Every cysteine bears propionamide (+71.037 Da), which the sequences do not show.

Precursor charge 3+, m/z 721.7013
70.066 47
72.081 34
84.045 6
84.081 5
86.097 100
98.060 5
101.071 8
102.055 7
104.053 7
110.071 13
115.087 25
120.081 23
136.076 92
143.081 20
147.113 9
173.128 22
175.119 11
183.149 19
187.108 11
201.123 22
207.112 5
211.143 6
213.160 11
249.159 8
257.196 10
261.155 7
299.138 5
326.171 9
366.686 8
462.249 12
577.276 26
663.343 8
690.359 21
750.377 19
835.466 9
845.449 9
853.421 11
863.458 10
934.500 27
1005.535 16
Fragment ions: y1 (175.119) | y3 (462.249) | y4 (577.276) | y5 (690.359) | y6 (853.421) | b2 (143.081) | b10 (1005.535) | a2 (115.087) | int(SI-CO) (173.128) | int(PL-CO) (183.149) | int(SI) (201.123) | int(PL) (211.143) | int(PLD) (326.171) | int(PLDSIH) (663.343) | P immonium (70.066) | L/I immonium (86.097) | H immonium (110.071) | Y immonium (136.076)
ID: AAPLDSIHSLAAYYIDCIR
Probability correct: 90%
Close rivals: none
Modifications: only the fixed ones
Precursor error: -0.4 ppm
Explained intensity: 67%
Backbone bonds with an ion: 7 of 18
Protein's organism: Homo sapiens
Measured neutral mass: 2162.082 Da
Order not shown by the fragments: P3-L10, A11-Y13, C17-I18

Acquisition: Material from Homo sapiens was analysed. Experimental condition: strain: SH-SY5Y; material: cell lysate tryptic digest (pooled, untreated cells); treatment: none (unconverted control digest); dose: none. The protease used was trypsin. Tandem mass spectra were obtained on Q Exactive.